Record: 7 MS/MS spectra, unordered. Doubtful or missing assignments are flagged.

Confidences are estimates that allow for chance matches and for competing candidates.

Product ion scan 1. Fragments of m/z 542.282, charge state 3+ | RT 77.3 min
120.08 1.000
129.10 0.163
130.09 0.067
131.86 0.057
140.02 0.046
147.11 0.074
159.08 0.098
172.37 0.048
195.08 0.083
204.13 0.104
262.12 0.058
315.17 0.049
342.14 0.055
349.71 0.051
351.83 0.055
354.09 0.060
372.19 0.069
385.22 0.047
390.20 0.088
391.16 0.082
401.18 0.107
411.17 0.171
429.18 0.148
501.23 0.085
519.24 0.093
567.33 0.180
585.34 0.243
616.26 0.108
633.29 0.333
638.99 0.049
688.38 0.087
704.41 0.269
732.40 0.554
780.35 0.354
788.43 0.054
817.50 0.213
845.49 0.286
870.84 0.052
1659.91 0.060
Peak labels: 120.08 [imm. F], 129.10 [y1-H2O], 130.09 [y1-NH3], 147.11 [y1], 204.13 [y2], 262.12 [int. FN], 372.19 [y3-H2O], 385.22 [b3], 390.20 [y3], 391.16 [int. FNE], 501.23 [y4-H2O], 519.24 [y4], 567.33 [b5-H2O], 585.34 [b5], 616.26 [y5-NH3], 633.29 [y5], 704.41 [a6], 732.40 [b6], 780.35 [y6], 817.50 [a7], 845.49 [b7]
Likeliest peptide: IRDVTFLFNEE[+57.0215]GK
Probability: 70%
Other contenders: IRDVTFLFNE[+57.0215]EGK [5%]; anything else [25%]
Positional isomers that this scan does not fully resolve.

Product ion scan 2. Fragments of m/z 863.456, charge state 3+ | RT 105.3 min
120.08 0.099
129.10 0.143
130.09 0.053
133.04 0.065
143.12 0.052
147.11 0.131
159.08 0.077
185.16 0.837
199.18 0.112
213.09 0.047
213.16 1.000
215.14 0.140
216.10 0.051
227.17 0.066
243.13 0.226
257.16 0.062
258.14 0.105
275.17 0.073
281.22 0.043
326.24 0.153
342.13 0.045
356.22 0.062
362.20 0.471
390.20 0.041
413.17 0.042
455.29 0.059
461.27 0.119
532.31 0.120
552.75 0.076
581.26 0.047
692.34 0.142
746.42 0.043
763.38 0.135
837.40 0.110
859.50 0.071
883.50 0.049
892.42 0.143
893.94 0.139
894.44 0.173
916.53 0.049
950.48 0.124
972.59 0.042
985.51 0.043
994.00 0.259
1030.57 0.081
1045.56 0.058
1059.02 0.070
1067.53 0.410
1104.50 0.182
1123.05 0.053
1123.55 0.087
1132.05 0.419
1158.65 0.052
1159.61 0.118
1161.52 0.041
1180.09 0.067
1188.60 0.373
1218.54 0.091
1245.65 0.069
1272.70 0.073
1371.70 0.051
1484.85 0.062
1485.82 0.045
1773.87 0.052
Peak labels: 120.08 [imm. F], 129.10 [y1-H2O], 130.09 [y1-NH3], 133.04 [imm. C(cam)], 147.11 [y1], 185.16 [a2], 199.18 [int. LI-CO], 213.09 [int. PD], 213.16 [b2], 215.14 [int. IE-CO], 216.10 [int. SQ], 227.17 [int. LI], 243.13 [int. IE], 257.16 [y2-H2O], 258.14 [y2-NH3], 275.17 [y2], 326.24 [b3], 342.13 [int. PDE], 356.22 [int. LIE], 362.20 [y3], 390.20 [int. IEF], 413.17 [int. PDEA], 455.29 [b4], 461.27 [y4], 532.31 [y5], 552.75 [y10(2+)], 692.34 [y6], 763.38 [y7], 837.40 [y14(2+)], 892.42 [y8], 893.94 [y15(2+)], 894.44 [y15(2+) 13C], 950.48 [y16(2+)], 994.00 [y17(2+)], 1059.02 [y18-NH3(2+)], 1067.53 [y18(2+)], 1104.50 [y10], 1123.05 [y19-H2O(2+)], 1123.55 [y19-NH3(2+)], 1132.05 [y19(2+)], 1180.09 [y20-NH3(2+)], 1188.60 [y20(2+)], 1218.54 [y11], 1484.85 [b12]
Likeliest peptide: VLIEFSLLRLE[+57.0215]NPDEAC[+57.0215]AVSQK
Probability: 40%
Other contenders: anything else [60%]

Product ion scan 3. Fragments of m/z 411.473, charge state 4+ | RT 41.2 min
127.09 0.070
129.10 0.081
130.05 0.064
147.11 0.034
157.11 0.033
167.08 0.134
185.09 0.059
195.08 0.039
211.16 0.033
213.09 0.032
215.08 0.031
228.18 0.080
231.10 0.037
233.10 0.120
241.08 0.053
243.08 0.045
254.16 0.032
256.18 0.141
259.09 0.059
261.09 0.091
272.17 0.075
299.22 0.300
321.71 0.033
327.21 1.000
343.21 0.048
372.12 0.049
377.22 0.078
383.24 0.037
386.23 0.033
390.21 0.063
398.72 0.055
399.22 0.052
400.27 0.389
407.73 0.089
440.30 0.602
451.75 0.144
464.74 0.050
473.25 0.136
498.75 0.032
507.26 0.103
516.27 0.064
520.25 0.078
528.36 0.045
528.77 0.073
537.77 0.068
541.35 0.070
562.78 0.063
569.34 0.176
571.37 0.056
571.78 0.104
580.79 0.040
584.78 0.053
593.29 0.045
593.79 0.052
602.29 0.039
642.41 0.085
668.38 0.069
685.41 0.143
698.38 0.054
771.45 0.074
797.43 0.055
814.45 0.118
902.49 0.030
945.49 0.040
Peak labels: 129.10 [y1-H2O], 147.11 [y1], 228.18 [a2], 231.10 [int. EE-CO], 233.10 [int. EM-CO], 241.08 [int. EE-H2O], 243.08 [int. EM-H2O], 254.16 [int. PR], 256.18 [b2], 259.09 [int. EE], 261.09 [int. EM], 299.22 [a3], 327.21 [b3], 343.21 [y5(2+)], 383.24 [y3-NH3], 398.72 [y6-H2O(2+)], 399.22 [y6-NH3(2+)], 400.27 [y3], 407.73 [y6(2+)], 440.30 [b4], 464.74 [y7-NH3(2+)], 473.25 [y7(2+)], 528.77 [y8-H2O(2+)], 537.77 [y8(2+)], 541.35 [a5], 569.34 [b5], 571.37 [y4], 593.29 [y9-H2O(2+)], 593.79 [y9-H2O(2+) 13C], 602.29 [y9(2+)], 668.38 [y5-NH3], 685.41 [y5], 698.38 [b6], 797.43 [y6-NH3], 814.45 [y6], 945.49 [y7]
Likeliest peptide: RVALEEMENK[+43.0058]PRK
Probability: 90%
PTMs: carbamylation on K10 | Order taken from the database: R1-V2, P11-R12

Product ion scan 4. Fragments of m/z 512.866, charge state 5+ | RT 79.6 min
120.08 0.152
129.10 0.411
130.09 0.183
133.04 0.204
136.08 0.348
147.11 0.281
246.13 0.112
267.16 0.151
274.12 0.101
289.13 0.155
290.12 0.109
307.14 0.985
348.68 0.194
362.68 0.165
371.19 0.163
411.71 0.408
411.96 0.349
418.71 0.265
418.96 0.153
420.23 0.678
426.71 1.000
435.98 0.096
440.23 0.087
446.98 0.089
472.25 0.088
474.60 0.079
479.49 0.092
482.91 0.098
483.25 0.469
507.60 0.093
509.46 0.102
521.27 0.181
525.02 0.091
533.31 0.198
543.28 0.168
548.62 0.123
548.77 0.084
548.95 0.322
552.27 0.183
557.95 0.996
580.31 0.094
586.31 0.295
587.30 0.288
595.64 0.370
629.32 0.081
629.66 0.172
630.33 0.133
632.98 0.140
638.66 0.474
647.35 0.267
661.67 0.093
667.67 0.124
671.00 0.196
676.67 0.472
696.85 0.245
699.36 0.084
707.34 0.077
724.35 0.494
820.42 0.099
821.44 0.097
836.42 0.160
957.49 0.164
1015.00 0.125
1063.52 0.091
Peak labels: 129.10 [y1-H2O], 130.09 [y1-NH3], 133.04 [imm. C(cam)], 136.08 [imm. Y], 147.11 [y1], 246.13 [int. LC[+57.0215]-CO], 267.16 [y4(2+)], 274.12 [int. LC[+57.0215]], 289.13 [y2-H2O], 290.12 [y2-NH3], 307.14 [y2], 362.68 [b6(2+)], 371.19 [int. QLE], 420.23 [y3], 426.71 [b7(2+)], 482.91 [b12(3+)], 483.25 [b8(2+)], 509.46 [p-NH3(5+)], 533.31 [y4], 548.77 [b9(2+)], 557.95 [b14(3+)], 587.30 [b5], 595.64 [b15(3+)], 630.33 [y5-NH3], 638.66 [b16(3+)], 647.35 [y5], 676.67 [b17(3+)], 724.35 [b6], 836.42 [b14(2+)], 957.49 [b16(2+)]
Likeliest peptide: AD[-18.0106]RVYHQLMGHRPQLENLLC[+57.0215]K
Probability: 85%
Other contenders: anything else [15%]
PTMs: dehydration on D2 and carbamidomethylation on C20 | Order taken from the database: A1-Y5, G10-R12, P13-Q14

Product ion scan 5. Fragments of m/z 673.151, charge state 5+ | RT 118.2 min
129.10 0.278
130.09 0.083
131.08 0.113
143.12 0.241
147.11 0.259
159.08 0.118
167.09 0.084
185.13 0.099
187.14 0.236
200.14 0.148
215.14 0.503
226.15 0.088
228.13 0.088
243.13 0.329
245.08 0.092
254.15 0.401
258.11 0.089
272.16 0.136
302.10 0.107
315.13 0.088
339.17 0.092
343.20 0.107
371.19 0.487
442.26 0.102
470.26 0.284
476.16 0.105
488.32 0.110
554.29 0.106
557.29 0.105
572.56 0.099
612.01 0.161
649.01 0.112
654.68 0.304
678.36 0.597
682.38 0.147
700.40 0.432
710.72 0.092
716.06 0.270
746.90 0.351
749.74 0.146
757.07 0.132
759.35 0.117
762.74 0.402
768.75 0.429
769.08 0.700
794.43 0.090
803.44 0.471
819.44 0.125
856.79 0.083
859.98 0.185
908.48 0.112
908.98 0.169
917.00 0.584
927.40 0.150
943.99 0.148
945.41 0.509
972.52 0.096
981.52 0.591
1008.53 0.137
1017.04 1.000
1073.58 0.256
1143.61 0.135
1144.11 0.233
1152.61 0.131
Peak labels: 129.10 [y1-H2O], 130.09 [y1-NH3], 131.08 [int. GT-CO], 147.11 [y1], 159.08 [int. GT], 185.13 [int. LA], 200.14 [int. QV-CO], 215.14 [a2], 228.13 [int. QV], 243.13 [b2], 245.08 [int. DE], 254.15 [int. IGT-H2O], 258.11 [int. EQ], 272.16 [int. IGT], 302.10 [int. DEG], 315.13 [int. AEN], 343.20 [a3], 371.19 [b3], 442.26 [a4], 470.26 [b4], 488.32 [y4], 554.29 [int. PDVNK], 557.29 [b5], 654.68 [y16(3+)], 678.36 [y17(3+)], 682.38 [y11(2+)], 700.40 [y6], 716.06 [y18(3+)], 746.90 [y12(2+)], 749.74 [y19(3+)], 759.35 [b7], 768.75 [y20(3+)], 769.08 [y20(3+) 13C], 794.43 [y13-H2O(2+)], 803.44 [y13(2+)], 859.98 [y14(2+)], 908.48 [y15-NH3(2+)], 908.98 [y15-NH3(2+) 13C], 917.00 [y15(2+)], 927.40 [b9-H2O], 945.41 [b9], 972.52 [y16-H2O(2+)], 981.52 [y16(2+)], 1008.53 [y17-NH3(2+)], 1017.04 [y17(2+)], 1073.58 [y18(2+)], 1143.61 [y20-H2O(2+)], 1144.11 [y20-NH3(2+)], 1152.61 [y20(2+)]
Likeliest peptide: LEQVSSDEGIGTLAENLLEALREH[+57.0215]PDVNKK
Probability: 50%
Other contenders: LEQVSSDEGIGTLAENLLEALRE[+57.0215]HPDVNKK [20%]; anything else [30%]
Positional isomers that this scan does not fully resolve.

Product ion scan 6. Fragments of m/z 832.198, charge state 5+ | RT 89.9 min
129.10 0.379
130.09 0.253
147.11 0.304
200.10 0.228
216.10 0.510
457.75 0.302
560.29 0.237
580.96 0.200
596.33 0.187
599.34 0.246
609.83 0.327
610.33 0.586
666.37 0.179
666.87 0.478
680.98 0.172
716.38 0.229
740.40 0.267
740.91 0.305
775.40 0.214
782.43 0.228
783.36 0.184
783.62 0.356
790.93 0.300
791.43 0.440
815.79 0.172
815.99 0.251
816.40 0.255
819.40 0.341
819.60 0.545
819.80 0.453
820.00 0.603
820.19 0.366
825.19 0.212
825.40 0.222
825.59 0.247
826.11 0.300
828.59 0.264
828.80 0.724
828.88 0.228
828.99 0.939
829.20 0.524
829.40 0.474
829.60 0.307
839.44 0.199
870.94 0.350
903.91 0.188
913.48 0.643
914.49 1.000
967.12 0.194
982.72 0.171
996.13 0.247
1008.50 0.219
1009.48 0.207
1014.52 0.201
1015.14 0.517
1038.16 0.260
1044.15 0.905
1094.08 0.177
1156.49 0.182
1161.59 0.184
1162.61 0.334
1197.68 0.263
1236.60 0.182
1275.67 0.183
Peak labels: 129.10 [y1-H2O], 130.09 [y1-NH3], 147.11 [y1], 216.10 [b2], 580.96 [y14(3+)], 599.34 [y9(2+)], 680.98 [b18(3+)], 716.38 [y11(2+)], 819.40 [p-CH4SO(5+)], 819.60 [p-CH4SO(5+) 13C], 819.80 [p-CH4SO(5+) 13C2], 820.00 [p-CH4SO(5+) 13C3], 828.59 [p-H2O(5+)], 828.80 [p-NH3(5+)], 828.99 [p-NH3(5+) 13C], 870.94 [y14(2+)], 903.91 [b16(2+)], 1008.50 [y17(2+)], 1197.68 [y9]
Likeliest peptide: SQQNDEEPVATSQLLKPHTTSSPPDM[+15.9949]SPFFLRQYVK and a calcium ion in place of two protons (+37.947 Da), position not fixed by the fragments
Probability: 40%
Other contenders: anything else [60%]

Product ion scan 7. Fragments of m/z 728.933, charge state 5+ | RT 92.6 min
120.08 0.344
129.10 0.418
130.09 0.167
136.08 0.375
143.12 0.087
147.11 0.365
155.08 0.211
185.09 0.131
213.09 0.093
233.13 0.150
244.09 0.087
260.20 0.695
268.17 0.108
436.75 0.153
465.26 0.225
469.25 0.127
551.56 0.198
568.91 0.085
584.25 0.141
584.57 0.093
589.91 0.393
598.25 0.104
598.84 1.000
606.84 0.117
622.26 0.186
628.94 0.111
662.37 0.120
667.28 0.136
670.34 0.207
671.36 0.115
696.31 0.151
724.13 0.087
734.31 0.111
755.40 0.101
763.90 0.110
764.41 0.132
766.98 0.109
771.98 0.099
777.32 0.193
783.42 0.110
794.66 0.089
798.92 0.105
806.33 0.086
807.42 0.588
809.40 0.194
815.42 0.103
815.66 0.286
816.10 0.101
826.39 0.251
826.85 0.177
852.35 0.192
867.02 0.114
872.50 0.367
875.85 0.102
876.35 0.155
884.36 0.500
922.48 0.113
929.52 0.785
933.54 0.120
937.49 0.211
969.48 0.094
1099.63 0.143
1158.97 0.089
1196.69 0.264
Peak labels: 120.08 [imm. F], 129.10 [y1-H2O], 130.09 [y1-NH3], 136.08 [imm. Y], 147.11 [y1], 155.08 [int. PG], 185.09 [a2], 213.09 [b2], 244.09 [int. NE], 260.20 [y2], 268.17 [int. PGI], 436.75 [y7(2+)], 465.26 [y8(2+)], 598.25 [b5], 598.84 [y11(2+)], 662.37 [y5], 755.40 [y14-NH3(2+)], 763.90 [y14(2+)], 764.41 [y14(2+) 13C], 807.42 [y15(2+)], 872.50 [y7], 875.85 [b15-NH3(2+)], 876.35 [b15-NH3(2+) 13C], 884.36 [b15(2+)], 929.52 [y8], 1099.63 [y10], 1196.69 [y11]
Likeliest peptide: DPQQEDFLQGRM[+15.9949]PGNPYSSNEPGIGPLMRDIK with a calcium ion in place of two protons (+37.947 Da) (unlocalised)
Probability: 35%
Other contenders: DPQQEDFLQGRMP[+15.9949]GNPYSSNEPGIGPLMRDIK and a calcium ion in place of two protons (+37.947 Da), position not fixed by the fragments [5%]; anything else [60%]
Positional isomers that this scan does not fully resolve.

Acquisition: The protein sample was treated with trypsin for digestion. Peptides were fragmented with HCD and the spectra were recorded on Orbitrap Exploris 480.